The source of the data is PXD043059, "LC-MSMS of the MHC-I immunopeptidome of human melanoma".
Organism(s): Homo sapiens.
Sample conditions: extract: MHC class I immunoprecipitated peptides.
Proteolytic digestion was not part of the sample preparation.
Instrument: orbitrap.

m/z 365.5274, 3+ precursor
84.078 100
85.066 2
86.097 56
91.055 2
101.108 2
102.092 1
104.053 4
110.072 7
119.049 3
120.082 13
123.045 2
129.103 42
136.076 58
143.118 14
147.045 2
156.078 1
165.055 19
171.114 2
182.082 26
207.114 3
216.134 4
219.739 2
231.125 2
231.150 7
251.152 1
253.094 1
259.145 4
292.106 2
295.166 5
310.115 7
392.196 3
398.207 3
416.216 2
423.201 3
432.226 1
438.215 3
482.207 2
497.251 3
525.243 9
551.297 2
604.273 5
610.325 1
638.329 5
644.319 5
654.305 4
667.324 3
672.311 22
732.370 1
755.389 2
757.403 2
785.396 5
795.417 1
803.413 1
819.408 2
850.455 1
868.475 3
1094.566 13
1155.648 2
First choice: KFSKGDHLY
Estimated probability: 0.99
Mods: none | Formula: C51H75N13O14 | Cleavages seen: 6 of 8 | From protein: SH3 domain-binding protein 4 (SH3BP4, Q9P0V3) | Organism: Homo sapiens | Measured neutral mass: 1093.560 Da
Peak identities: 86.097 = Imm-L/I | 101.108 = a1 | 110.072 = Imm-H | 120.082 = Imm-F | 136.076 = Imm-Y | 182.082 = y1 | 259.145 = b2-NH3 | 295.166 = y2 | 310.115 = int(GDH) | 392.196 = b7-NH3 2+ | 423.201 = int(GDHL) | 432.226 = y3 | 604.273 = y5 | 732.370 = y6 | 819.408 = y7 | 1094.566 = precursor